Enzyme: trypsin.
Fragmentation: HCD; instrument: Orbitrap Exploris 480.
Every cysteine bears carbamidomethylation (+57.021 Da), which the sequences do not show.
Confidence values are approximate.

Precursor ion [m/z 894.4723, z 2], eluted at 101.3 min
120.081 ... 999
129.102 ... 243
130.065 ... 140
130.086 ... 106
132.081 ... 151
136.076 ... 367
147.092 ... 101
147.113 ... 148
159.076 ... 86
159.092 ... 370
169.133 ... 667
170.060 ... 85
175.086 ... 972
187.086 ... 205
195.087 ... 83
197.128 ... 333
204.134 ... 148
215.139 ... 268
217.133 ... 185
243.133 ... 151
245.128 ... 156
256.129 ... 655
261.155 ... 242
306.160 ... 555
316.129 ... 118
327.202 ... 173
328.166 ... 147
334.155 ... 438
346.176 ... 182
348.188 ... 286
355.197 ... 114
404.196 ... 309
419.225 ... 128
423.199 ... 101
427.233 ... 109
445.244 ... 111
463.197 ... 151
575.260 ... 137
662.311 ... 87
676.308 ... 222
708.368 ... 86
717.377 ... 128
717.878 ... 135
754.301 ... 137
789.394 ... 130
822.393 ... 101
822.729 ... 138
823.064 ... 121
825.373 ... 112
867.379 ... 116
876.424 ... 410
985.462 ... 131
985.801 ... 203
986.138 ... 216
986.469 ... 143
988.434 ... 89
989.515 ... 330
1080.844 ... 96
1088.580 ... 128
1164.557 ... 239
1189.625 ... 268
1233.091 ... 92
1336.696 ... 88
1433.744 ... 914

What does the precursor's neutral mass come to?
It comes to 1786.930 Da, via (m/z − 1.00728) × 2.

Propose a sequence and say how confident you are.
1) SAPVPFTVLSLTGNPCK: 99%

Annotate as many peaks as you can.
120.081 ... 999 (imm. F)
129.102 ... 243 (y1-H2O)
130.065 ... 140 (none)
130.086 ... 106 (y1-NH3)
132.081 ... 151 (none)
136.076 ... 367 (none)
147.092 ... 101 (none)
147.113 ... 148 (y1)
159.076 ... 86 (b2)
159.092 ... 370 (none)
169.133 ... 667 (none)
170.060 ... 85 (none)
175.086 ... 972 (none)
187.086 ... 205 (none)
195.087 ... 83 (none)
197.128 ... 333 (none)
204.134 ... 148 (none)
215.139 ... 268 (none)
217.133 ... 185 (none)
243.133 ... 151 (none)
245.128 ... 156 (none)
256.129 ... 655 (b3)
261.155 ... 242 (none)
306.160 ... 555 (none)
316.129 ... 118 (none)
327.202 ... 173 (a4)
328.166 ... 147 (internal PFT-H2O)
334.155 ... 438 (none)
346.176 ... 182 (internal PFT)
348.188 ... 286 (none)
355.197 ... 114 (b4)
404.196 ... 309 (y3)
419.225 ... 128 (none)
423.199 ... 101 (none)
427.233 ... 109 (none)
445.244 ... 111 (internal VPFT)
463.197 ... 151 (none)
575.260 ... 137 (y5)
662.311 ... 87 (none)
676.308 ... 222 (y6)
708.368 ... 86 (y13-H2O++)
717.377 ... 128 (y13++)
717.878 ... 135 (y13++ isotope)
754.301 ... 137 (none)
789.394 ... 130 (y7)
822.393 ... 101 (none)
822.729 ... 138 (none)
823.064 ... 121 (none)
825.373 ... 112 (none)
867.379 ... 116 (none)
876.424 ... 410 (y8)
985.462 ... 131 (none)
985.801 ... 203 (none)
986.138 ... 216 (none)
986.469 ... 143 (none)
988.434 ... 89 (none)
989.515 ... 330 (y9)
1080.844 ... 96 (none)
1088.580 ... 128 (y10)
1164.557 ... 239 (none)
1189.625 ... 268 (y11)
1233.091 ... 92 (none)
1336.696 ... 88 (y12)
1433.744 ... 914 (y13)

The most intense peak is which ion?
The peak at m/z 120.081 is assigned to imm. F, which represents the immonium ion of phenylalanine.